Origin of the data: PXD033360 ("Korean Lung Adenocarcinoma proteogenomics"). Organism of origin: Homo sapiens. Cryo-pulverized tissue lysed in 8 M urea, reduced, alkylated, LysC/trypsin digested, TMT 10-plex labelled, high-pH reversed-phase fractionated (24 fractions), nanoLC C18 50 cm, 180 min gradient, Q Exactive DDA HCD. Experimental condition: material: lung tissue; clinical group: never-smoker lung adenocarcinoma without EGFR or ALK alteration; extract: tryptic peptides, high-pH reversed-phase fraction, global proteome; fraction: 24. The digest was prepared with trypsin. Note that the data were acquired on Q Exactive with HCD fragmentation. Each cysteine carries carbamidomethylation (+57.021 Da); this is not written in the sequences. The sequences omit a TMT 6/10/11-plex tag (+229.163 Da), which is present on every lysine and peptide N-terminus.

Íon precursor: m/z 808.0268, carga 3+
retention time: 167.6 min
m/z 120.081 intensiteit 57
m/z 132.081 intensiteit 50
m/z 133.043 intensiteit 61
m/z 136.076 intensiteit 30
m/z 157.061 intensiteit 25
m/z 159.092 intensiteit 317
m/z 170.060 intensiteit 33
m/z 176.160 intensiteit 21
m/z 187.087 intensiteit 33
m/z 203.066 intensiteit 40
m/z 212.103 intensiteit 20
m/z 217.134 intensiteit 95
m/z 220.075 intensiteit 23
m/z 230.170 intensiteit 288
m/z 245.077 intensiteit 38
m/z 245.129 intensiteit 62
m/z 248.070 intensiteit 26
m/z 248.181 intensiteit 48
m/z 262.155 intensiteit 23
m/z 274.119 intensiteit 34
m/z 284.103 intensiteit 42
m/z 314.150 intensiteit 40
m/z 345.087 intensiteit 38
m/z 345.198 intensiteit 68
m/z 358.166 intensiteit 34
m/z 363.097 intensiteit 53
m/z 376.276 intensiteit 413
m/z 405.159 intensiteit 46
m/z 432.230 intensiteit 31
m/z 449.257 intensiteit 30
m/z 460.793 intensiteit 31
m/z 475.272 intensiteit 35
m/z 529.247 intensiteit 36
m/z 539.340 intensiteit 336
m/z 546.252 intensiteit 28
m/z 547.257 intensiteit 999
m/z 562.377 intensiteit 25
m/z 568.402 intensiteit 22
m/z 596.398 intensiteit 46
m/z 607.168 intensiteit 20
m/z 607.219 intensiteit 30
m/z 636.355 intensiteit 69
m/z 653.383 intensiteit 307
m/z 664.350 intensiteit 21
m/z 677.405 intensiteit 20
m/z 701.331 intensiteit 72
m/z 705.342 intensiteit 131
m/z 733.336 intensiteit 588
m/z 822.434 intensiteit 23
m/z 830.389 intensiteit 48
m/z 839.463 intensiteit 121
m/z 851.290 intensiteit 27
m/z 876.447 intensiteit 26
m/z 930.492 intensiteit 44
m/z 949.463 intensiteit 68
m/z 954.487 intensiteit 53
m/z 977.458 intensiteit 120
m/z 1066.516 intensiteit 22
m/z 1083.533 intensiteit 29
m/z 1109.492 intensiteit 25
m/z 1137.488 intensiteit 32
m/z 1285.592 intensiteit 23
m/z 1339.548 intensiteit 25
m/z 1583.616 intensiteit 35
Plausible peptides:
  DSDWPFCSDEDWNYK (0.99)
Elemental formula: C103[13C]8H150N22[15N]2O35S | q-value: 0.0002 | Source protein: Fibrinogen alpha chain (FGA, P02671) | Protein positions: 49-63 | Organism: Homo sapiens
Explained peaks: 120.081 [F immonium], 133.043 [C(cam) immonium], 136.076 [Y immonium], 159.092 [W immonium], 203.066 [internal SD], 217.134 [internal PF-CO], 220.075 [internal CS-CO], 230.170 [cleaved tag], 245.077 [internal DE], 245.129 [internal PF], 248.070 [internal CS], 345.087 [internal CSD-H2O], 345.198 [b1], 363.097 [internal CSD], 376.276 [y1], 405.159 [internal PFC], 432.230 [b2], 529.247 [b3-H2O], 539.340 [y2], 547.257 [b3], 607.219 [internal PFCSD], 636.355 [y3-NH3], 653.383 [y3], 705.342 [a4], 733.336 [b4], 822.434 [y4-NH3], 830.389 [b5], 839.463 [y4], 949.463 [a6], 954.487 [y5], 977.458 [b6], 1083.533 [y6], 1109.492 [a7], 1137.488 [b7], 1285.592 [y8], 1339.548 [b9], 1583.616 [b11]